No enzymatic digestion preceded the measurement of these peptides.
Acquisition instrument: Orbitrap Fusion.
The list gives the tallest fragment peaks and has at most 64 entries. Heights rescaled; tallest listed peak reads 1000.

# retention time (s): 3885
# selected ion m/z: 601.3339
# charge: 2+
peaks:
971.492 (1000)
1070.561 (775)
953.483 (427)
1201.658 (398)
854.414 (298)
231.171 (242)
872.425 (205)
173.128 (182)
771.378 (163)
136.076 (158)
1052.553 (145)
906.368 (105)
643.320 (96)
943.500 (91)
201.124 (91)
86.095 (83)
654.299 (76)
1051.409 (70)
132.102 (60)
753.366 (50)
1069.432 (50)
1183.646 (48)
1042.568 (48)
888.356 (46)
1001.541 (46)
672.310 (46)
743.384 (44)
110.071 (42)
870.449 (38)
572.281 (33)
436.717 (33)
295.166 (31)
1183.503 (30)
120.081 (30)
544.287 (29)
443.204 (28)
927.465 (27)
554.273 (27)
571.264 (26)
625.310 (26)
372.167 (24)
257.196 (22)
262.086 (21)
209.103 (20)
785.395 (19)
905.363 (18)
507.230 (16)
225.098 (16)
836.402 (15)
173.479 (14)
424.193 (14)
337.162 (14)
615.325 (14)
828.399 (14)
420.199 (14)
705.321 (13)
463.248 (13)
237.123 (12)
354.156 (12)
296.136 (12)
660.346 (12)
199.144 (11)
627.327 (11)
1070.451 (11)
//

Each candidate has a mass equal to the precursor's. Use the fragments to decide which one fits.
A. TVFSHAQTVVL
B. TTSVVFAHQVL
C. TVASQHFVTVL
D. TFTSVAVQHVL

TVFSHAQTVVL, choice A. Match counts for b and y ions: 11 for A, 4 for B, 8 for C and 4 for D.

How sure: 99%
Fragment annotation:
- imm L/I, 86.095
- imm H, 110.071
- imm F, 120.081
- y1, 132.102
- a2, 173.128
- internal-VV, 199.144
- b2, 201.124
- internal-HA, 209.103
- internal-SH, 225.098
- y2, 231.171
- internal-SHA, 296.136
- internal-HAQ, 337.162
- internal-FSH-H2O, 354.156
- internal-FSH, 372.167
- internal-SHAQ, 424.193
- b8++, 436.717
- internal-FSHA, 443.204
- a5, 544.287
- b5-H2O, 554.273
- b5, 572.281
- a6, 615.325
- b6-H2O, 625.310
- b6, 643.320
- a7, 743.384
- b7-H2O, 753.366
- b7, 771.378
- b8-H2O, 854.414
- b8, 872.425
- a9, 943.500
- b9-H2O, 953.483
- b9, 971.492
- y9, 1001.541
- a10, 1042.568
- b10-H2O, 1052.553
- b10, 1070.561
- parent, 1201.658